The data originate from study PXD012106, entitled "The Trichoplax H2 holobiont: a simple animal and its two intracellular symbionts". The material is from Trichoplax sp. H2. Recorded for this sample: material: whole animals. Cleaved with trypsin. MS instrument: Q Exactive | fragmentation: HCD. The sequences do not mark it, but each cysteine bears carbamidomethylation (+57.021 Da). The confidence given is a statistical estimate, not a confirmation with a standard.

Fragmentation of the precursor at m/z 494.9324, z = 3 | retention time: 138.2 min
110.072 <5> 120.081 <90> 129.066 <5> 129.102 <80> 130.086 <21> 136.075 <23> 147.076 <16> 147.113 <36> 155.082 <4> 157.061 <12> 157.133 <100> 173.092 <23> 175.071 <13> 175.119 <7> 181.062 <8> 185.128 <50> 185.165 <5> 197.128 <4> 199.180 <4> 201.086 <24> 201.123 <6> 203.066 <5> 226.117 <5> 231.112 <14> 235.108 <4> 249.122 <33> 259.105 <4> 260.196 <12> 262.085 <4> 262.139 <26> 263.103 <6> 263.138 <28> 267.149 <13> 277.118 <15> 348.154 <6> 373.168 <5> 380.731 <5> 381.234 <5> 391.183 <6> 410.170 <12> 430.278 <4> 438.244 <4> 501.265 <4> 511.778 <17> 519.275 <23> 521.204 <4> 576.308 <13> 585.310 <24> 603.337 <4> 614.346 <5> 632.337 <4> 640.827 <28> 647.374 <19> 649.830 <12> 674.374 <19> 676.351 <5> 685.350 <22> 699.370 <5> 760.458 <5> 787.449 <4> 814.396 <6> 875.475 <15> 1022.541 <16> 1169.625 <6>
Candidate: LAEFFDIKKEDK 99%
Modifications: none; Molecular formula: C69H107N15O21; Precursor mass error: -0.8 ppm; Intensity explained: 75%; Bonds covered: 11 of 11; Measured neutral mass: 1481.775 Da; Order taken from the database: none
Fragment ions:
m/z 120.081: imm. F
m/z 129.102: y1-H2O
m/z 130.086: y1-NH3
m/z 147.113: y1
m/z 157.133: a2
m/z 173.092: int AE-CO
m/z 185.128: b2
m/z 201.086: int AE
m/z 235.108: int FD-CO
m/z 249.122: int EF-CO
m/z 259.105: int EF-H2O
m/z 262.139: y2
m/z 263.103: int FD
m/z 277.118: int EF
m/z 348.154: int AEF
m/z 373.168: y3-H2O
m/z 380.731: y6++
m/z 391.183: y3
m/z 410.170: int FFD
m/z 438.244: y7++
m/z 501.265: y4-H2O
m/z 511.778: y8++
m/z 519.275: y4
m/z 576.308: y9-H2O++
m/z 585.310: y9++
m/z 640.827: y10-H2O++
m/z 647.374: y5
m/z 649.830: y10++
m/z 676.351: y11-H2O++
m/z 685.350: y11++
m/z 760.458: y6
m/z 875.475: y7
m/z 1022.541: y8
m/z 1169.625: y9